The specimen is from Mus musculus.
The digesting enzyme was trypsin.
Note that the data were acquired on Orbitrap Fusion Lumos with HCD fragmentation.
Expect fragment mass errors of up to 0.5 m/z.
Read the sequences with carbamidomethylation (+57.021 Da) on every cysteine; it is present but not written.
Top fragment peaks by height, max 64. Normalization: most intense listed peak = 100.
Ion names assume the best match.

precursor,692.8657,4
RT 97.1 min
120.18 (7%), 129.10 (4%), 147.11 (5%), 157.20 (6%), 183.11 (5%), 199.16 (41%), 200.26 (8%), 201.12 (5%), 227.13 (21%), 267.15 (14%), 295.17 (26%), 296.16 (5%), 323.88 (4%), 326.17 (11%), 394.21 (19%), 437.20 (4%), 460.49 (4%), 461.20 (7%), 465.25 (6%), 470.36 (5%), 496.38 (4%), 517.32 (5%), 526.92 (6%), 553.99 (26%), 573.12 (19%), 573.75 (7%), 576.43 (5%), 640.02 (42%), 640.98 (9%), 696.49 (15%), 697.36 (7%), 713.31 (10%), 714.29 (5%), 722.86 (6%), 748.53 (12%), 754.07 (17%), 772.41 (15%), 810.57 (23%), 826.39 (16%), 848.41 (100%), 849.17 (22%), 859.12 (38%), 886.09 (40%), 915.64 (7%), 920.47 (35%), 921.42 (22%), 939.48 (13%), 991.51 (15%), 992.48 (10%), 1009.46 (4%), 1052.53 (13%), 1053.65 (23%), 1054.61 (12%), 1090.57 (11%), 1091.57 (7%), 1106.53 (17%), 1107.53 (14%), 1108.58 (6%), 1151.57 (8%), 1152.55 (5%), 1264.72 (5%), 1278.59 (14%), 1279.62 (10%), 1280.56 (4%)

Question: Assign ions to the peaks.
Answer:
y1 147.11
y10 1278.59
y10^2 640.02
y11^2 696.49
y12^2 754.07
y14^3 573.12
y15^2 915.64
y17^2 1053.65
y18^3 748.53
y19^3 772.41
y21^3 848.41
y22^3 886.09
b2 227.13
b8 939.48
b8^2 470.36
y1-18 129.10
b4-18 437.20
a2 199.16
b15^2 or y14^2 859.12
y8 or b9 1052.53
imm(F) 120.18
y10 isotope 1279.62

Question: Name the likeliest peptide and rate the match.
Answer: ILLDAHFELPLDIPEEEARYWAK
Certainty: 0.99

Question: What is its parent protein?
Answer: Protein unc-13 homolog A (Unc13a, Q4KUS2), residues 121 to 143.

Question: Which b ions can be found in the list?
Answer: b2 and b8.

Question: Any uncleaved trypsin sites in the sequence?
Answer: Uncut after R19; total 1.

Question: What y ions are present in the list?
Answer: y1, y10, y11, y12, y14, y15, y17, y18, y19, y21 and y22.